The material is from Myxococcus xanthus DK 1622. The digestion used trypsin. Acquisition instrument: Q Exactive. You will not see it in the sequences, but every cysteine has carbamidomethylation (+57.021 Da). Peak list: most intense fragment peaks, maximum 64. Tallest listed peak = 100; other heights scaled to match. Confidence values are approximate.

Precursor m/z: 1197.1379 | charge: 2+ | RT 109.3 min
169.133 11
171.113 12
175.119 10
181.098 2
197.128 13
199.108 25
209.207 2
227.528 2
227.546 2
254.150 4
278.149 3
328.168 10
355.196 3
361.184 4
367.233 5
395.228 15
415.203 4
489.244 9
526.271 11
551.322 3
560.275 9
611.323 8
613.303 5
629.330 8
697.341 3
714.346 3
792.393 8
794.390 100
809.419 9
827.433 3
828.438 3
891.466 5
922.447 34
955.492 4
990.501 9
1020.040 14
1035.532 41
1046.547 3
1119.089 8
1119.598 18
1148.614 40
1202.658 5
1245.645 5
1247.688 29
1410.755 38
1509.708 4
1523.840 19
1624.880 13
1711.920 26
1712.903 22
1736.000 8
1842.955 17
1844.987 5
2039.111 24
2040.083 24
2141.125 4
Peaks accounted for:
| m/z | ion |
|---|---|
| 794.39 | y7 |
| 1035.53 | y9 |
| 1148.61 | y10 |
| 1410.76 | y12 |
| 922.45 | y8 |
| 1247.69 | y11 |
| 1711.92 | y15 |
| 199.11 | internal-PT |
| 2039.11 | y18 |
| 1523.84 | y13 |
| 1119.60 | y20^2+ isotope |
| 1842.96 | y16 |
| 395.23 | internal-VPTP |
| 1020.04 | y18^2+ |
| 1624.88 | y14 |
| 197.13 | internal-VP |
| 171.11 | internal-PT-28 |
| 526.27 | internal-PTPVM |
| 169.13 | internal-VP-28 |
| 328.17 | internal-PVM |
| 175.12 | y1 |
| 489.24 | y4 |
| 560.28 | y5 |
| 629.33 | internal-PVMSTL |
| 1119.09 | y20^2+ |
| 1245.65 | b12 |
| 613.30 | internal-PTPVMS |
| 415.20 | internal-PVMS |
| 254.15 | b3 |
| 361.18 | y3 |
| 355.20 | b4 |
| 551.32 | b6 |
| 697.34 | y6 |
| 181.10 | internal-PT-18 |
Proposed sequence: GVPTPVMSTLYVLLQPHAQGER [very strong, 99%]
Modifications: none
Cleavages seen: 18 of 21
From protein: 2-dehydropantoate 2-reductase (panE, Q1D7P9)
Position in protein: 295-316
Species: Myxococcus xanthus
Precursor neutral mass: 2392.261 Da
Residues the ladder does not order: G1-V2, P5-V6, G20-E21